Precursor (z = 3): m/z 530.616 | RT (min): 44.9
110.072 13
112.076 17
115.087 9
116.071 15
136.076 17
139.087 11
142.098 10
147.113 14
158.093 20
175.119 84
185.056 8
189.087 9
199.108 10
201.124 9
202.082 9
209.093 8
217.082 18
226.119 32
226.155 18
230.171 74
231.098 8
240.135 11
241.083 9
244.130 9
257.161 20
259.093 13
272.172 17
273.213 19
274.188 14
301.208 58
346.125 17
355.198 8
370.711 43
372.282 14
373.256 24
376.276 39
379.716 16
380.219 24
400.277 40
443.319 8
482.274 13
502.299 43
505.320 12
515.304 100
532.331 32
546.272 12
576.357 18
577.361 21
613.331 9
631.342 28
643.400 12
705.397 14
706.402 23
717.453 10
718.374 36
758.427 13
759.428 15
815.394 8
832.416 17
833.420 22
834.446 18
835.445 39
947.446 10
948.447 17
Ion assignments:
m/z 175.119: y1
m/z 274.188: y2
m/z 373.256: y3
m/z 502.299: y4
m/z 631.342: y5
m/z 718.374: y6
m/z 832.416: y7
m/z 947.446: y8
m/z 643.400: b4
m/z 758.427: b5
m/z 379.716: b5 2+
m/z 158.093: y1-NH3
m/z 257.161: y2-NH3
m/z 613.331: y5-H2O
m/z 815.394: y7-NH3
m/z 370.711: b5-H2O 2+
m/z 346.125: internal-SEE
m/z 230.171: cleaved tag
Sequences that fit:
1. AVDK[+229.1629]DNSEEVVR [99%]
Mods: a TMT 6/10/11-plex tag on K4
Calculated mass: 1588.8260 Da
Explained intensity: 36%
Bonds covered: 8 of 11
Order not shown by the fragments: A1-K4

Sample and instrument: Species of origin: Drosophila melanogaster. EdU pulse (about 10 min) or thymidine chase (30 min), formaldehyde fixation, click biotinylation, streptavidin capture; trypsin digestion, TMT10plex labelling, MudPIT LC-MS/MS on Exploris 480 (embryos) or Q Exactive HF (S2 cells), Proteome Discoverer search results. Experimental condition: extract: iPOND streptavidin pull-down of EdU-labelled nascent chromatin; multiplexed conditions: EdU pulse and thymidine chase replicates. Digestion protease: trypsin. Ion dissociation was performed by HCD.